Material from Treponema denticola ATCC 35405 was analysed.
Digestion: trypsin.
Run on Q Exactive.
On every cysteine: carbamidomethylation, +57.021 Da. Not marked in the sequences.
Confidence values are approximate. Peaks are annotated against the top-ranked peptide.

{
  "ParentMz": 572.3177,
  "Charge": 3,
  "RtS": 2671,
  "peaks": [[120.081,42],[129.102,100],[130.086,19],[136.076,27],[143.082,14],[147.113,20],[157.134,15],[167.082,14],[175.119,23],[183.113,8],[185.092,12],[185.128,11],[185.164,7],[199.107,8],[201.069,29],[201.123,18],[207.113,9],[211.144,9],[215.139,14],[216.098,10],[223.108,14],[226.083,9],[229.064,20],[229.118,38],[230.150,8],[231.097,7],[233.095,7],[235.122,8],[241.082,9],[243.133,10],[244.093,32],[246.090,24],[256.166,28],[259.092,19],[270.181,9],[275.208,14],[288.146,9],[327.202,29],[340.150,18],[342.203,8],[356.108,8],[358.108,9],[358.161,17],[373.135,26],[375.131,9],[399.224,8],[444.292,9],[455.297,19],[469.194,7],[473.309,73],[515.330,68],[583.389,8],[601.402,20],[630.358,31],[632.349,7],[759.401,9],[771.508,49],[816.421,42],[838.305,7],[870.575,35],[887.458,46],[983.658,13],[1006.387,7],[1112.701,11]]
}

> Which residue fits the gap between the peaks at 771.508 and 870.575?
Gap of 99.067 observed, consistent with residue mass 99.068 for valine (V).

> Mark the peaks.
147.113 (y1) | 275.208 (y2) | 473.309 (y4) | 601.402 (y5) | 771.508 (y7) | 870.575 (y8) | 983.658 (y9) | 1112.701 (y10) | 246.090 (b2) | 375.131 (b3) | 129.102 (y1-H2O) | 130.086 (y1-NH3) | 455.297 (y4-H2O) | 583.389 (y5-H2O) | 229.064 (b2-NH3) | 358.108 (b3-NH3) | 270.181 (internal IVG) | 327.202 (internal KPT) | 340.150 (internal EEV-H2O) | 342.203 (internal VEI) | 358.161 (internal EEV) | 373.135 (internal NEE) | 399.224 (internal EIVG)

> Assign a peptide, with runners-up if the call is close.
MNEEVEIVGIKPTKK, very strong, 99%

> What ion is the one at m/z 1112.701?
At m/z 1112.701: y10, corresponding to the last 10 residues (EIVGIKPTKK), charge 1+.

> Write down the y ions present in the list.
y1, y2, y4, y5, y7, y8, y9 and y10.

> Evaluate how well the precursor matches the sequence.
The m/z calculates to 572.3184, so the error is -1.3 ppm.